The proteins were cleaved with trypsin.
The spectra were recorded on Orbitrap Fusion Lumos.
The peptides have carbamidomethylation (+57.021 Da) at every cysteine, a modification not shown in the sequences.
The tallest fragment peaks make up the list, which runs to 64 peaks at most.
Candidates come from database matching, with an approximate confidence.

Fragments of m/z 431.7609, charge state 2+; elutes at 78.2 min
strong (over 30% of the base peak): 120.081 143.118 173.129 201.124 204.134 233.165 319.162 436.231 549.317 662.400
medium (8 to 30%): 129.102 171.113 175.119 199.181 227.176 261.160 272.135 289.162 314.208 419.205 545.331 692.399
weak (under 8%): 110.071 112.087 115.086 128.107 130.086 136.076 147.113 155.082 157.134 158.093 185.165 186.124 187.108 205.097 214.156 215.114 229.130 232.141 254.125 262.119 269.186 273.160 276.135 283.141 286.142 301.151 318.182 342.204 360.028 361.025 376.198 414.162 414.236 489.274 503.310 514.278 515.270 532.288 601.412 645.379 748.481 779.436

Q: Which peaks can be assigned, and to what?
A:
175.12	y1+
232.14	y2+
289.16	y3+
436.23	y4+
549.32	y5+
662.40	y6+
201.12	b2+
314.21	b3+
158.09	y1-NH3+
215.11	y2-NH3+
272.14	y3-NH3+
419.21	y4-NH3+
532.29	y5-NH3+
645.38	y6-NH3+
173.13	a2+
199.18	int LI-CO
205.10	int FG
227.18	int LI
233.17	int LF-CO
261.16	int LF
262.12	int FGG
318.18	int LFG
112.09	imm. R-NH3
120.08	imm. F

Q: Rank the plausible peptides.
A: {"SLILFGGR": "very strong"}

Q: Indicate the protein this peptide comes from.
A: Serpin domain-containing protein (g.40761, A0A1B6G2P5, Cuerna arida), residues 48 to 55; the same sequence is also encoded elsewhere (other genes: 3).

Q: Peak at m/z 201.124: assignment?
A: The peak at m/z 201.124 is assigned to b2+, which represents the first 2 residues (SL), charge 1+.